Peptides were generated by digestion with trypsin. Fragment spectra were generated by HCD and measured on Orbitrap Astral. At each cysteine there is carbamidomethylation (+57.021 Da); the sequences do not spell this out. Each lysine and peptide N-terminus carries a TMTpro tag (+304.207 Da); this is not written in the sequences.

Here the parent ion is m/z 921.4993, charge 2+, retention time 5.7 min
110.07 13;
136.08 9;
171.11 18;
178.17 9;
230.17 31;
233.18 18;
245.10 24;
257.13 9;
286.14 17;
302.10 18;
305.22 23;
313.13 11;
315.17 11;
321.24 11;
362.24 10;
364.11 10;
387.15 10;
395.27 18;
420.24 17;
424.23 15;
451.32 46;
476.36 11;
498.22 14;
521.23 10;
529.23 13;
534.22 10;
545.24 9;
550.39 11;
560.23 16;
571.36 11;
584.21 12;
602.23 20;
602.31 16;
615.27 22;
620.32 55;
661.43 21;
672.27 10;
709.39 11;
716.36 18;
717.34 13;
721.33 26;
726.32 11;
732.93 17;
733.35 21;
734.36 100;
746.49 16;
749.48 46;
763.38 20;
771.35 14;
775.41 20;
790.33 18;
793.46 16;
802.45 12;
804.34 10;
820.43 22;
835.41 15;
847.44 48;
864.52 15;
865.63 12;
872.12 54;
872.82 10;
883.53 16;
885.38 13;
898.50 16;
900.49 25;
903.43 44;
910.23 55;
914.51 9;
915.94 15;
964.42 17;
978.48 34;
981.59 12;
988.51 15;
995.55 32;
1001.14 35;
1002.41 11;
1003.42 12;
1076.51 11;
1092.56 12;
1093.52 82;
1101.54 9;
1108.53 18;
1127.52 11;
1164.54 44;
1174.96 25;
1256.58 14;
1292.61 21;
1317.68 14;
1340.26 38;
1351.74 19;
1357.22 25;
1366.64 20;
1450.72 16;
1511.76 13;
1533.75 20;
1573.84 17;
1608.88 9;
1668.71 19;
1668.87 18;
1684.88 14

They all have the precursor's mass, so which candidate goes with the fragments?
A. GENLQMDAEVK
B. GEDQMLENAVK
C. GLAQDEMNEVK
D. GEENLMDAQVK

Choice D, GEENLMDAQVK.

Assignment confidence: firm
Assigned peaks:
  362.24 b1
  451.32 y1
  550.39 y2
  602.31 b3-H2O
  620.32 b3
  661.43 y3-NH3
  716.36 b4-H2O
  717.34 b4-NH3
  734.36 b4
  749.48 y4
  847.44 b5
  864.52 y5
  978.48 b6
  995.55 y6
  1076.51 b7-NH3
  1093.52 b7
  1164.54 b8
  1292.61 b9
  1351.74 y9